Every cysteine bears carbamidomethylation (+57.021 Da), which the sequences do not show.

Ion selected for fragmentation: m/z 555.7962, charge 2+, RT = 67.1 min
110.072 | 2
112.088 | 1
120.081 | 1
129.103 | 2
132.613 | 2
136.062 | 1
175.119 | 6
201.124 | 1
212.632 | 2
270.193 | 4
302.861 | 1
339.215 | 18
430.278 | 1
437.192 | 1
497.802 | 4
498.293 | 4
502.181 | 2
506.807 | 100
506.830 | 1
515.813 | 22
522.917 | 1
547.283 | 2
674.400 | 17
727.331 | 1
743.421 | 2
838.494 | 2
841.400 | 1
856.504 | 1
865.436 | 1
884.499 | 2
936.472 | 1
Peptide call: RLS(ph)PFLAAR
Certainty: 99%
Alternatives: none
Mods: phosphorylation on S3
Molecular formula: C47H80N15O14P
Precursor error: +2.8 ppm
Bond coverage: 5 of 8
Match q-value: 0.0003
Protein match: TBC1 domain family member 24 (TBC1D24, Q9ULP9)
Protein's organism: Homo sapiens
Neutral mass: 1109.578 Da
Peaks accounted for: 506.81 (precursor-H3PO4 2+) | 339.22 (b3-H3PO4) | 674.40 (y6) | 175.12 (y1) | 270.19 (b2) | 547.28 (precursor-NH3 2+) | 743.42 (y7-H3PO4) | 838.49 (b8-H3PO4) | 936.47 (b8) | 112.09 (imm(R-NH3)) | 437.19 (b3) | 856.50 (y8-H3PO4) | 865.44 (b7) | 120.08 (imm(F)) | 841.40 (y7) | 430.28 (y4)

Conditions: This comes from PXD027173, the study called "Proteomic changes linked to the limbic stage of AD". The sample under study is from Homo sapiens. Recorded for this sample: material: brain tissue, entorhinal cortex; clinical group: Alzheimer's disease (Braak stage III-IV); extract: Fe(III)-IMAC phosphopeptide enrichment. Digestion protease: trypsin. Acquisition details: instrument Q Exactive HF, fragmentation HCD.